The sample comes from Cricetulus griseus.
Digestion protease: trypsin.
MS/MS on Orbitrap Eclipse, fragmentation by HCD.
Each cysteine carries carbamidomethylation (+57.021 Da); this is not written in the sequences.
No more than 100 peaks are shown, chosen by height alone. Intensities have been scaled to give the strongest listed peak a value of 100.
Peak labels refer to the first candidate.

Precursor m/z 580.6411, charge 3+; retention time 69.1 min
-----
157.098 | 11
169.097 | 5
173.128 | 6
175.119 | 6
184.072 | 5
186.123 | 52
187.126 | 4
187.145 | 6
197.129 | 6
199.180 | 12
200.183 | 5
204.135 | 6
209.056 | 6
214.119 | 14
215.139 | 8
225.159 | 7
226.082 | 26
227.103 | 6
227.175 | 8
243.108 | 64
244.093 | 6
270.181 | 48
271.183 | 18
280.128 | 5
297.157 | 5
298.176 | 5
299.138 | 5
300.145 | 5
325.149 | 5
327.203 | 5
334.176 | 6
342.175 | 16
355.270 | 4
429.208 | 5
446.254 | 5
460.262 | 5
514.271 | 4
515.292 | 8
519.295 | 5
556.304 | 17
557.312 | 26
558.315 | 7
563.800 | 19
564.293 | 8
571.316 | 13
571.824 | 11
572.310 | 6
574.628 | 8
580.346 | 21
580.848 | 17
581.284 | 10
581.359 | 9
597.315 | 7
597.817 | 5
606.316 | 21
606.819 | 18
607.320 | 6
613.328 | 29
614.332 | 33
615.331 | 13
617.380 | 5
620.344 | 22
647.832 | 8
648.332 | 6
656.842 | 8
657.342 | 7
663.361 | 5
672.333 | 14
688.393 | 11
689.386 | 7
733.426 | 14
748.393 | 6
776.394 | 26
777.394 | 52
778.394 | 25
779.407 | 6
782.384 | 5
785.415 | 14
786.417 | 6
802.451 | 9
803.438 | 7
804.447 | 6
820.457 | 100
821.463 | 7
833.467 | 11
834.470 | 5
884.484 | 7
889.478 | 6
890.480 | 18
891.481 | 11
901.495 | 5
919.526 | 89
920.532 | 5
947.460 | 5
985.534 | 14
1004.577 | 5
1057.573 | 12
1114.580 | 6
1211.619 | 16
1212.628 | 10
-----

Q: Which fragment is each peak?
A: a2+ = 186.123; a2+ 13C = 187.126; b2+ = 214.119; b3+ = 327.203; y11-H2O++ = 597.315; y11-H2O++ 13C = 597.817; y11++ = 606.316; y11++ 13C = 606.819; y11++ 13C2 = 607.320; y12-H2O++ = 647.832; y12-H2O++ 13C = 648.332; y12++ = 656.842; y12++ 13C = 657.342; y6+ = 672.333; y7+ = 785.415; y7+ 13C = 786.417; y8+ = 884.484; y9+ = 985.534; y10+ = 1114.580; y11+ = 1211.619; y11+ 13C = 1212.628

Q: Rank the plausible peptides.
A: NVLTTPETVLTGHTEK [very high, 99%]

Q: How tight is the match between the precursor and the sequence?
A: Since the calculated m/z is 580.6440, the error works out to -5.0 ppm.